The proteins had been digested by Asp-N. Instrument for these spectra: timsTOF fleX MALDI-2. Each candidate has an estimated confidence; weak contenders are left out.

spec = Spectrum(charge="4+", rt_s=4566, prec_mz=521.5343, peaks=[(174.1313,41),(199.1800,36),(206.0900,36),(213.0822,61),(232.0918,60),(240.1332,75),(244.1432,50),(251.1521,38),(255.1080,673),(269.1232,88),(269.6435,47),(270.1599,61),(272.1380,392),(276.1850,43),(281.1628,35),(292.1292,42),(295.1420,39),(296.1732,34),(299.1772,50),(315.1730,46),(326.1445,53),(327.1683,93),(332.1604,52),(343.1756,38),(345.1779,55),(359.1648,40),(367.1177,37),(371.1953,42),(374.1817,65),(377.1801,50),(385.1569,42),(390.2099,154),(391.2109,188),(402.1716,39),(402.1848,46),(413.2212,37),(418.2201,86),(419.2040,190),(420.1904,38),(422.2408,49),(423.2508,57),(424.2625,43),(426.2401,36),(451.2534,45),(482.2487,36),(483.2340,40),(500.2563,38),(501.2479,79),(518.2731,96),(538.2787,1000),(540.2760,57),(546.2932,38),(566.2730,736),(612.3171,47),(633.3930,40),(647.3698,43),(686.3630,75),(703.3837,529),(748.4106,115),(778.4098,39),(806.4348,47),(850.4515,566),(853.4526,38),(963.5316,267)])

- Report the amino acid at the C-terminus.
  Arginine (R)

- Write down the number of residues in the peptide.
  Residues: 19.

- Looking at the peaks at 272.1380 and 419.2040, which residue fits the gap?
  Delta = 147.0660; match: phenylalanine (F) (residue mass 147.0684).

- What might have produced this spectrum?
  DRFFPLSGSLIFGKQGTGR
ID confidence: 0.99
Other candidates: n/a

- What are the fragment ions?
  [(232.09, "int(SGS)"), (244.14, "a2"), (255.11, "b2-NH3"), (272.14, "b2"), (295.14, "int(FF)"), (315.17, "y3-H2O"), (332.16, "b5++"), (345.18, "int(LSGS)"), (390.21, "y4"), (391.21, "a3"), (402.17, "b3-NH3"), (419.20, "b3"), (500.26, "y5-H2O"), (501.25, "y5-NH3"), (518.27, "y5"), (538.28, "a4"), (566.27, "b4"), (686.36, "y7-NH3"), (703.38, "y7"), (850.45, "y8"), (963.53, "y9")]

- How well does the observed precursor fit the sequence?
  By calculation the m/z is 521.5325, which means an error of +3.4 ppm.

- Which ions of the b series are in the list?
  b2, b3, b4 and b5.